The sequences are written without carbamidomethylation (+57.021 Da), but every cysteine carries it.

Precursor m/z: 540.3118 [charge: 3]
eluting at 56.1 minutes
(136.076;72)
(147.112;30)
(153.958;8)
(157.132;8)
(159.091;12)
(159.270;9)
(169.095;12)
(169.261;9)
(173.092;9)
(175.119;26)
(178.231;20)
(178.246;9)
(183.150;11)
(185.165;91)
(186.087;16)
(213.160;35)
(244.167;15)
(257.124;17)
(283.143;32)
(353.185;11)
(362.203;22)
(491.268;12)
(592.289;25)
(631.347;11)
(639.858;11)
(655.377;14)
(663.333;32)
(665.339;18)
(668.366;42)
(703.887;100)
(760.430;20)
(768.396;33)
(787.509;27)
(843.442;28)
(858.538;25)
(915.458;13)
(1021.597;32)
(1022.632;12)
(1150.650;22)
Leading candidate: VLAGQEYAAKIINTK - secure
Monoisotopic mass: 1617.9090 Da | Precursor mass error: +2.8 ppm | Bonds covered: 10 of 14 | Protein's organism: Mus musculus | Neutral mass: 1617.914 Da | Order not fixed by the main ion series: A9-I12, N13-T14
Fragment annotation:
703.89,y13^2
185.17,a2
136.08,Imm-Y
668.37,y12^2
213.16,b2
1021.60,y9
147.11,y1
787.51,y7
858.54,y8
1150.65,y10
362.20,y3
760.43,y14^2
257.12,int(AGQ)
186.09,int(GQ)
631.35,y11-17^2
639.86,y11^2
173.09,y3-17^2

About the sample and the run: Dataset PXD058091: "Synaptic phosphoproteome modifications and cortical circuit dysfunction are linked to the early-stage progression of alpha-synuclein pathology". The sample derives from Mus musculus. Sample details: strain: C57; material: sensorimotor cortex homogenate; treatment: monomeric alpha-synuclein (control); time: 3 months post-injection; extract: phosphopeptide enrichment (PolyMAC). Proteins were digested with trypsin. Peptides were fragmented with HCD and the spectra were recorded on Orbitrap Fusion Lumos.